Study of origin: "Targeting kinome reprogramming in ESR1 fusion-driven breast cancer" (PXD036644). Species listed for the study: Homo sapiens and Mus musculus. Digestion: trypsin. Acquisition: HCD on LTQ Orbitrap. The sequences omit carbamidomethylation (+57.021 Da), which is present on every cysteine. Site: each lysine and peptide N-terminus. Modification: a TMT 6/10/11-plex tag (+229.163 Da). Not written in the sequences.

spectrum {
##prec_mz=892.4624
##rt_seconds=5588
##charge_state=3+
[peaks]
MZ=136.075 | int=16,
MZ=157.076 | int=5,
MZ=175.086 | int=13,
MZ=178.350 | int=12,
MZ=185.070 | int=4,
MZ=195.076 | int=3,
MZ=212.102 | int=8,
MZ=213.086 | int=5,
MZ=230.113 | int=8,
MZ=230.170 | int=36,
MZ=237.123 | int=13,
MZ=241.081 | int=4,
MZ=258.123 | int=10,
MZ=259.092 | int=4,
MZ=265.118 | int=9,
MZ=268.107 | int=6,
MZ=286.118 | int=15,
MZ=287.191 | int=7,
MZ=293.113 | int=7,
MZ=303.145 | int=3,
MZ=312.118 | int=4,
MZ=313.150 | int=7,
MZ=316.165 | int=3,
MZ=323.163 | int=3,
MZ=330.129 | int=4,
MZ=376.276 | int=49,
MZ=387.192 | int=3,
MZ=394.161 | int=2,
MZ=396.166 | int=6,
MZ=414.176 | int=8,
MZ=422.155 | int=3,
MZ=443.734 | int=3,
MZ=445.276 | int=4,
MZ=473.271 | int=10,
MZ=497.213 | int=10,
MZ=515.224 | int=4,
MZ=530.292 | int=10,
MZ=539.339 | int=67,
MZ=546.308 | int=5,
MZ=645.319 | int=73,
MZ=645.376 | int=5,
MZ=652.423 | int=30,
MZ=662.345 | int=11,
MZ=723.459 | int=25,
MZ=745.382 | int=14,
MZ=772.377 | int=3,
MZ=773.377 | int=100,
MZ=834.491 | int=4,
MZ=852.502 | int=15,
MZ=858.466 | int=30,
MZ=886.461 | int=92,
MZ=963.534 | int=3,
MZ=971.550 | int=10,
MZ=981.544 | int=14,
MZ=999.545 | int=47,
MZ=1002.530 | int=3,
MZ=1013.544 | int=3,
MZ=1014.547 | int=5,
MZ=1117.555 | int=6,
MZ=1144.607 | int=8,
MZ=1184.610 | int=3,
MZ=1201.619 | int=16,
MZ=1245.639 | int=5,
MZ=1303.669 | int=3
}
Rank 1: GWGDQLIW[Oxidation]TQTYEEALYK
Assignment confidence: 90%
Calculated monoisotopic mass: 2674.3685 Da
Precursor error: -1.2 ppm
Share of listed intensity explained: 82%
Cleavages seen: 15 of 17
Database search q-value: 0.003
From protein: Anterior gradient protein 2 homolog (AGR2, O95994)
Location: 47-64
Protein's organism: Homo sapiens
Measured neutral mass: 2674.365 Da
Residues whose order the peaks leave open: T9-T11
Marked peaks:
136.08 imm. Y
212.10 internal TQ-H2O
230.11 internal TQ
230.17 intact tag
237.12 internal TY-CO
241.08 internal EE-H2O
259.09 internal EE
265.12 internal TY
287.19 b1
293.11 internal YE
312.12 internal EEA-H2O
316.17 internal IW[Oxidation]
330.13 internal EEA
376.28 y1
394.16 internal TYE
422.16 internal YEE
445.28 a2
473.27 b2
530.29 b3
539.34 y2
645.32 b4
652.42 y3
723.46 y4
745.38 a5
773.38 b5
834.49 y5-H2O
852.50 y5
858.47 a6
886.46 b6
963.53 y6-H2O
971.55 a7
981.54 y6
999.55 b7
1144.61 y7
1201.62 b8